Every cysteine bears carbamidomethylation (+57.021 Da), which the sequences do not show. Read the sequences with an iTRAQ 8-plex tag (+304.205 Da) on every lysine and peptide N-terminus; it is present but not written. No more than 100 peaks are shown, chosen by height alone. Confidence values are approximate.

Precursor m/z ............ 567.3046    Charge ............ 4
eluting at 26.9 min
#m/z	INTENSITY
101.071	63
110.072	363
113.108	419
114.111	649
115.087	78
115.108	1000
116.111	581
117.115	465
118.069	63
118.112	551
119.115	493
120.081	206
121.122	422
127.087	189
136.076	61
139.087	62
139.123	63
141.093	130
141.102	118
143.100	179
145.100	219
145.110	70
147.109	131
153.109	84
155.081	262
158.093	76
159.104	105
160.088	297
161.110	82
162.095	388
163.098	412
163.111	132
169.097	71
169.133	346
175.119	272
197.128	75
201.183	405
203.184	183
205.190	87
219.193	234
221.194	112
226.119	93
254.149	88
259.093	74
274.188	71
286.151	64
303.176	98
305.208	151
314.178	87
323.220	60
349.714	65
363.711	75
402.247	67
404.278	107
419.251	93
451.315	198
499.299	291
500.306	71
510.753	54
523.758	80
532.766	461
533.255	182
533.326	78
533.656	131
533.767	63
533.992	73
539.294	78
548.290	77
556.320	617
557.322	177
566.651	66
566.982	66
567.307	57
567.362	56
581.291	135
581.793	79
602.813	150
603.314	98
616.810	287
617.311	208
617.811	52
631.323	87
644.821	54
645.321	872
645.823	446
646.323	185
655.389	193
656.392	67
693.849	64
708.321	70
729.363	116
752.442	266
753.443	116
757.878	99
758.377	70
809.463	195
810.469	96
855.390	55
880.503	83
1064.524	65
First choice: SGDRGETGPAGPAGPVGPVGAR (probable, 90%)
Formula: C88[13C]7H156N31[15N]O32; Theoretical neutral mass: 2265.1769 Da; Precursor error: +5.5 ppm; Explained intensity: 58%; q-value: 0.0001; Protein's organism: Homo sapiens; Neutral mass: 2265.189 Da
Labelled peaks: 175.119 y1 +R | 303.176 y3 +GA | 402.247 y4 +V | 499.299 y5 +P | 556.320 y6 +G | 655.389 y7 +V | 752.442 y8 +P | 809.463 y9 +G | 880.503 y10 +A | 1064.524 b8 | 532.766 b8++ | 581.291 b9++ +P | 616.810 b10++ +A | 645.321 b11++ +G | 693.849 b12++ +P | 729.363 b13++ +A | 757.878 b14++ +G | 158.093 y1-NH3 | 286.151 y3-NH3 | 539.294 y6-NH3 | 523.758 b8-H2O++ | 226.119 GPA internal | 254.149 GPV internal | 113.108 reporter | 114.111 reporter | 115.108 reporter | 116.111 reporter | 117.115 reporter | 118.112 reporter | 119.115 reporter | 121.122 reporter | 500.306 y5 isotope | 557.322 y6 isotope | 581.793 b9++ isotope | 617.311 b10++ isotope | 617.811 b10++ 2nd isotope | 645.823 b11++ isotope | 646.323 b11++ 2nd isotope | 656.392 y7 isotope | 753.443 y8 isotope | 758.377 b14++ isotope | 810.469 y9 isotope

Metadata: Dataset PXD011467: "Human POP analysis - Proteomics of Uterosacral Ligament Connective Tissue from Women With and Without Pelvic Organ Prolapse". The sample was taken from Homo sapiens. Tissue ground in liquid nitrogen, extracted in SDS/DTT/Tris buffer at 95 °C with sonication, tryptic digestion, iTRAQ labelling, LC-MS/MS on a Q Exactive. The sample: material: uterosacral ligament connective tissue. Cleaved with trypsin. These spectra were measured on Q Exactive.